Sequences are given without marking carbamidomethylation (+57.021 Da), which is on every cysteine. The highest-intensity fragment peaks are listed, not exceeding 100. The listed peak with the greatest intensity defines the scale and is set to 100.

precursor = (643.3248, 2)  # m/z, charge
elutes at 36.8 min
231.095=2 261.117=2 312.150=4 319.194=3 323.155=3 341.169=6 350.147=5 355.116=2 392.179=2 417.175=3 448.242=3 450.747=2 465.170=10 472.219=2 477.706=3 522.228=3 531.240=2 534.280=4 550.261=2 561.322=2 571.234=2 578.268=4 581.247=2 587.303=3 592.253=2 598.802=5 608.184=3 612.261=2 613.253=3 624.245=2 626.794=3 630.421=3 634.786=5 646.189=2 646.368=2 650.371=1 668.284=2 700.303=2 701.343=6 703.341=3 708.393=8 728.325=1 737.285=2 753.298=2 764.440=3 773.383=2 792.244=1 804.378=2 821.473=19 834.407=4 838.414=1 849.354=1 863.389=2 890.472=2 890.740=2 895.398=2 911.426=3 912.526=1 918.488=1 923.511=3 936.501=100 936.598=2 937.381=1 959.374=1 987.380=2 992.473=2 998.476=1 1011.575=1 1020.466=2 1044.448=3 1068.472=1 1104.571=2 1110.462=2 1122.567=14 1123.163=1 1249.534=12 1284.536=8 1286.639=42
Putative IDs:
- YWDIFIETAK, 99%
Modified residues: none
Explained intensity: 46%
Backbone bonds with an ion: 7 of 9
Measured neutral mass: 1284.635 Da
Order taken from the database: T8-K10
Annotation: 936.501 [y(8)] | 821.473 [y(7)] | 1122.567 [y(9)] | 465.170 [b(3)] | 708.393 [y(6)] | 350.147 [b(2)] | 578.268 [b(4)] | 448.242 [y(4)] | 319.194 [y(3)] | 550.261 [a(4)] | 561.322 [y(5)] | 231.095 [int(ET)] | 1104.571 [y(9)-H2O] | 838.414 [b(6)] | 918.488 [y(8)-H2O]

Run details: The sample was obtained from Periconia digitata. Sample details: strain: Y3 (CNCM I-4278); material: mycelium. Digestion protease: trypsin. Data acquired on timsTOF Pro.